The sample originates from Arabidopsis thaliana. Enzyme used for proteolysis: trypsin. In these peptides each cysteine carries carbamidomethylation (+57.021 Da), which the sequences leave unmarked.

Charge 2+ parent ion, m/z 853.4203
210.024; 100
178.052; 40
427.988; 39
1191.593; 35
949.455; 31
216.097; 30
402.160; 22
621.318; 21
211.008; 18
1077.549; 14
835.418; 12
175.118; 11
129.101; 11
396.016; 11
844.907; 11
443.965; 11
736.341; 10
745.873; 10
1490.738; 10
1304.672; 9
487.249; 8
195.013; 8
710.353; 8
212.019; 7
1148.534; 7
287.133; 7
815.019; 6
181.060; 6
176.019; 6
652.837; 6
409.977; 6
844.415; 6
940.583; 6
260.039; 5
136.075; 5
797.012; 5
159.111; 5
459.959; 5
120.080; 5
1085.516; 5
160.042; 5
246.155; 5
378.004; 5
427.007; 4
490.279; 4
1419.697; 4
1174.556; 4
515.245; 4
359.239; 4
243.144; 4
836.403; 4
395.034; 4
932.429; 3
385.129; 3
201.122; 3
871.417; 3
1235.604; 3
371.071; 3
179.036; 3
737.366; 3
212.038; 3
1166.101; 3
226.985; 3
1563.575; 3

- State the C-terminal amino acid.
  R (arginine).

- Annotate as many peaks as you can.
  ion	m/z
y1+ +R	175.118
y2+ +A	246.155
y3+ +L	359.239
y4+ +M	490.279
y5+ +M	621.318
y6+ +D	736.341
y7+ +V	835.418
y8+ +N	949.455
y9+ +K	1077.549
y10+ +N	1191.593
y11+ +I	1304.672
y11++	652.837
y12+ +D	1419.697
y12++	710.353
y13+ +A	1490.738
y13++	745.873
b2+ +SQ	216.097
b3+ +A	287.133
b4+ +D	402.160
b5+ +I	515.245
b8+ +NKN	871.417
b10+ +VD	1085.516
y8-NH3+	932.429
y10-NH3+	1174.556
y13-NH3++	737.366
b4-NH3+	385.129
a5+	487.249
p-H2O++	844.415
p-NH3++	844.907
internal NK	243.144

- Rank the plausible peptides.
  SQADINKNVDMMLAR, near certain

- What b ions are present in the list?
  b2, b3, b4, b5, b8 and b10.

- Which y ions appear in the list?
  y1, y2, y3, y4, y5, y6, y7, y8, y9, y10, y11, y12 and y13.

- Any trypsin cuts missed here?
  The peptide has 1, after K7.

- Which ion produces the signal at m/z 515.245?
  m/z 515.245 = b5+; the first 5 residues (SQADI), charge 1+.